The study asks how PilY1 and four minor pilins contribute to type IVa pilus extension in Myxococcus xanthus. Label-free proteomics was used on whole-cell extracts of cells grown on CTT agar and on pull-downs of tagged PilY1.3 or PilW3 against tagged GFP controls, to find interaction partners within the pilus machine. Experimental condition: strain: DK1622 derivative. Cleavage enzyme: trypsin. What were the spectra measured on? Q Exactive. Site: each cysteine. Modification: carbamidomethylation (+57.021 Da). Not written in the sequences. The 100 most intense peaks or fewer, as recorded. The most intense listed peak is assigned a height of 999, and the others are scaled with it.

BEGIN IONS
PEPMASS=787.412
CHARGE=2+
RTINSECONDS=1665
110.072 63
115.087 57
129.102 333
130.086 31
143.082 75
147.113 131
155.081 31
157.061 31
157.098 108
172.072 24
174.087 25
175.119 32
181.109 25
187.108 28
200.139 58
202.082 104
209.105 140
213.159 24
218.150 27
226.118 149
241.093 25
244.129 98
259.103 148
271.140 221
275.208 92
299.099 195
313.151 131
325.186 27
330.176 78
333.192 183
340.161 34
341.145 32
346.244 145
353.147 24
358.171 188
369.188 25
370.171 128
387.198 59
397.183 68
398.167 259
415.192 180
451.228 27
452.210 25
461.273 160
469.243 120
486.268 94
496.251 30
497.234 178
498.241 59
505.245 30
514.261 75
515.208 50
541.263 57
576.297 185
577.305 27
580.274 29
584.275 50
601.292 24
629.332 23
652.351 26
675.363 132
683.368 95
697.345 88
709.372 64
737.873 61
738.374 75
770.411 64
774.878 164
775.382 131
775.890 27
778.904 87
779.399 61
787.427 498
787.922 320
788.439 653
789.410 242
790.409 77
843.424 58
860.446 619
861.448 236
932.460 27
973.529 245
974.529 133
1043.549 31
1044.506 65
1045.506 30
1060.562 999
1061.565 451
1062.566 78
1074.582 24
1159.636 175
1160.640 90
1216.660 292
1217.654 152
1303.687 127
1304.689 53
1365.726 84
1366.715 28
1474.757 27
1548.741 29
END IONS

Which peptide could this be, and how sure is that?
#1 VGNSGVSIANVDDAKK	0.99

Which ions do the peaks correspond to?
ion	m/z
a2	129.102
y1-NH3	130.086
y1	147.113
b2	157.098
internal GN	172.072
internal NS-CO	174.087
internal VS	187.108
internal AK	200.139
internal NS	202.082
internal SGV-H2O	226.118
internal GNS-H2O	241.093
internal SGV	244.129
internal GNS	259.103
b3	271.140
y2	275.208
a4	330.176
b4-H2O	340.161
b4-NH3	341.145
y3	346.244
b4	358.171
a5	387.198
b5-H2O	397.183
b5-NH3	398.167
b5	415.192
y4	461.273
a6	486.268
b6-H2O	496.251
b6-NH3	497.234
b6-NH3 isotope	498.241
b6	514.261
y5	576.297
y5 isotope	577.305
b7-NH3	584.275
b7	601.292
y13++	652.351
y6	675.363
b8-NH3	697.345
y14++	709.372
y15++	737.873
y15++ isotope	738.374
parent-NH3++	778.904
parent-NH3++ isotope	779.399
y7	789.410
y7 isotope	790.409
y8-NH3	843.424
y8	860.446
y8 isotope	861.448
y9	973.529
y9 isotope	974.529
y10-NH3	1043.549
y10	1060.562
y10 isotope	1061.565
y10 2nd isotope	1062.566
y11	1159.636
y11 isotope	1160.640
y12	1216.660
y12 isotope	1217.654
y13	1303.687
y13 isotope	1304.689
y15	1474.757

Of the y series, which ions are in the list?
y1, y2, y3, y4, y5, y6, y7, y8, y9, y10, y11, y12, y13, y14 and y15.

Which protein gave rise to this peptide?
Fused isobutyryl-CoA mutase (icmF, Q1DA41), residues 665 to 680.